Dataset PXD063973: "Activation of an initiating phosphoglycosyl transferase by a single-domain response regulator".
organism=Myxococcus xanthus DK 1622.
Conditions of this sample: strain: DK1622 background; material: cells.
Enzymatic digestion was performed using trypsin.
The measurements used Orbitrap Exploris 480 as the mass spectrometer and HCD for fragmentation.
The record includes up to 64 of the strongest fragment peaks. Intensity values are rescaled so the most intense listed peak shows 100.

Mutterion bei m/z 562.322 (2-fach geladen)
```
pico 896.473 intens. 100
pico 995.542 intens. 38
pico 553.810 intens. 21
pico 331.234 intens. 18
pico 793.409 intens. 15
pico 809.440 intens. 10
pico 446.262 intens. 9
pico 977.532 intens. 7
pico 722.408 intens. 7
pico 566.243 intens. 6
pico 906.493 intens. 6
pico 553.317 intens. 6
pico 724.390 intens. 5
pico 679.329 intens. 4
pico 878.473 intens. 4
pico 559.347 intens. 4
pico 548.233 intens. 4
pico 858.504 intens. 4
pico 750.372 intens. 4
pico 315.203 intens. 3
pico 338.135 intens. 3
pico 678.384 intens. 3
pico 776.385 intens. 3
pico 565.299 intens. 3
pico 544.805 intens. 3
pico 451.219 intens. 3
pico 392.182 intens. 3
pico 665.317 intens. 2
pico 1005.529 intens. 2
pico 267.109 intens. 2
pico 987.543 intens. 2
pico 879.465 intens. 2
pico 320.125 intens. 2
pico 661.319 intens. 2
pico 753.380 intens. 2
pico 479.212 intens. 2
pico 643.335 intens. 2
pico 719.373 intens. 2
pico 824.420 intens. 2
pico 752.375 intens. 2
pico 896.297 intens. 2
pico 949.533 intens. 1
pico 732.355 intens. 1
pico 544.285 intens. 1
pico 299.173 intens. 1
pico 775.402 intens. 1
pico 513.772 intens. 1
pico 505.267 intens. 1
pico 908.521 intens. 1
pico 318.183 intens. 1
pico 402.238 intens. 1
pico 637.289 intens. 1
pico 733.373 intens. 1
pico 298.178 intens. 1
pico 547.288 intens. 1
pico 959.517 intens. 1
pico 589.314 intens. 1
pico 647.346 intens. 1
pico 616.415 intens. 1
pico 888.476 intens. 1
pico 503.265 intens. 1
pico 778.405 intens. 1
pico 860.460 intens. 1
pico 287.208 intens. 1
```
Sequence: KVSSYIDLAK - 0.99
Modified residues: none | Matched intensity: 78% | Bond coverage: 9 of 9 | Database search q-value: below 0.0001 | Protein: L-glutamate gamma-semialdehyde dehydrogenase (pruA, Q1CZZ5) | Order taken from the database: none
Identified fragments: 287.21 = a3; 298.18 = b3-NH3; 315.20 = b3; 320.13 = SSY-H2O internal; 331.23 = y3; 338.14 = SSY internal; 392.18 = YID internal; 402.24 = b4; 446.26 = y4; 451.22 = SSYI internal; 479.21 = SYID internal; 505.27 = YIDL internal; 547.29 = b5-H2O; 553.32 = p-H2O^2; 553.81 = p-NH3^2; 559.35 = y5; 565.30 = b5; 678.38 = b6; 722.41 = y6; 775.40 = b7-H2O; 776.39 = b7-NH3; 793.41 = b7; 809.44 = y7; 888.48 = b8-H2O; 896.47 = y8; 906.49 = b8; 949.53 = a9; 959.52 = b9-H2O; 977.53 = b9; 995.54 = y9